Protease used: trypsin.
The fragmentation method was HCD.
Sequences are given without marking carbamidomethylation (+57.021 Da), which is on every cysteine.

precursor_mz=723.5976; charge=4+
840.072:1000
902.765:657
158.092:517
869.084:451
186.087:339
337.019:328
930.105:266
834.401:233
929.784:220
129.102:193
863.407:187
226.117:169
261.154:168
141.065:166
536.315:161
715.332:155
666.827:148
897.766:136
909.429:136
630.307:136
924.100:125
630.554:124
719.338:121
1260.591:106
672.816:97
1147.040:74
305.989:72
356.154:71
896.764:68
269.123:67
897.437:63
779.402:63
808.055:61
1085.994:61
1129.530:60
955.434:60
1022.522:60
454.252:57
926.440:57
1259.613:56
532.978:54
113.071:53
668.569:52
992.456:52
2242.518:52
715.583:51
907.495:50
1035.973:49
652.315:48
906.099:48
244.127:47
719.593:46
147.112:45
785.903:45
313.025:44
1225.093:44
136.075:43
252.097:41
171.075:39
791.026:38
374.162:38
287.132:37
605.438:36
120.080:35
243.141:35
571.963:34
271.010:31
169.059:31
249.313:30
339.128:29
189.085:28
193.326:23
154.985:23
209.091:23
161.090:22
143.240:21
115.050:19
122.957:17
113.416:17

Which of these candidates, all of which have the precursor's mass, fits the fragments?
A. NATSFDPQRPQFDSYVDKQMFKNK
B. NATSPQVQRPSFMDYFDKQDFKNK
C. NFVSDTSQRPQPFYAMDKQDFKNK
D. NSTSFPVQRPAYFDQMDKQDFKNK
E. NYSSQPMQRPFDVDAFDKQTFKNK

Best fit: B
The counts of b and y ions that match are 11 for A, 19 for B, 10 for C, 9 for D and 4 for E.

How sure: almost certain, 99%
Peak labels:
120.080,imm F
129.102,y1-H2O+
136.075,imm Y
147.112,y1+
158.092,a2+
161.090,internal TS-CO
169.059,b2-NH3+
171.075,internal TS-H2O
186.087,b2+
189.085,internal TS
226.117,internal PQ
243.141,y2-H2O+
244.127,y2-NH3+
261.154,y2+
269.123,b3-H2O+
287.132,b3+
356.154,b4-H2O+
374.162,b4+
454.252,y7++
536.315,y4+
666.827,y10++
715.332,y11-H2O++
719.338,parent-NH3++++
719.593,parent-NH3++++ isotope
779.402,y6+
840.072,y20+++
863.407,y13++
869.084,y21+++
902.765,y22+++
907.495,y7+
926.440,y23+++
955.434,y15++
1022.522,y8+
1147.040,y18++
1259.613,y20++